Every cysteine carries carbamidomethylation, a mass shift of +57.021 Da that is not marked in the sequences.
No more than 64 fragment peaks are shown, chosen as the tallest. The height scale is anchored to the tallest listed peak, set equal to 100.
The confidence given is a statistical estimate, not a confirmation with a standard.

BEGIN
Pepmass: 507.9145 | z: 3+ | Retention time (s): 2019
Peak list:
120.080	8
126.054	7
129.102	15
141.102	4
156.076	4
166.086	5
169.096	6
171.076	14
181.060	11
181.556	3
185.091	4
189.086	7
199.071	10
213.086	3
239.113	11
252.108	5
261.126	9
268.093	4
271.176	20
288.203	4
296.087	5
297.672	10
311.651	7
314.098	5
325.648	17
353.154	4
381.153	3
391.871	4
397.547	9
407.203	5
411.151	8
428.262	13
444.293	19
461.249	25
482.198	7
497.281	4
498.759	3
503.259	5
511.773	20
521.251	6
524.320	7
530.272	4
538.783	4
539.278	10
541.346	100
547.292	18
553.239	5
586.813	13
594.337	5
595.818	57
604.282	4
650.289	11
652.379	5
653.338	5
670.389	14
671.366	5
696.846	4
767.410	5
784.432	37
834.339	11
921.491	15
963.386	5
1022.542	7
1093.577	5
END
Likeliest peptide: ESDPATHNEPGVRL, high
Mods: none | Chemical formula: C63H100N20O24 | Source protein: Septin-11 (SEPTIN11, Q9NVA2) | Position in protein: 67-80
Peak labels: 288.203 is y2 | 444.293 is y4 | 541.346 is y5 | 271.176 is y5++ | 670.389 is y6 | 784.432 is y7 | 921.491 is y8 | 461.249 is y8++ | 1022.542 is y9 | 511.773 is y9++ | 1093.577 is y10 | 547.292 is y10++ | 595.818 is y11++ | 397.547 is y11+++ | 653.338 is y12++ | 696.846 is y13++ | 524.320 is y5-NH3 | 652.379 is y6-H2O | 767.410 is y7-NH3 | 503.259 is y9-NH3++ | 538.783 is y10-NH3++ | 586.813 is y11-H2O++ | 199.071 is b2-H2O | 314.098 is b3-H2O | 411.151 is b4-H2O | 834.339 is b8-H2O | 963.386 is b9-H2O | 482.198 is b9-H2O++ | 189.086 is a2 | 141.102 is internal-PA-CO | 169.096 is internal-PA | 185.091 is internal-DP-CO | 213.086 is internal-DP | 239.113 is internal-TH | 252.108 is internal-HN | 353.154 is internal-THN | 381.153 is internal-HNE | 407.203 is internal-PATH | 650.289 is internal-PATHNE

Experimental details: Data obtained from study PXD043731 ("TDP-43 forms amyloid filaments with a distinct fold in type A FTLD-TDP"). Sample from Homo sapiens. Digestion enzyme: chymotrypsin. How were the spectra acquired? On Orbitrap Eclipse, using HCD.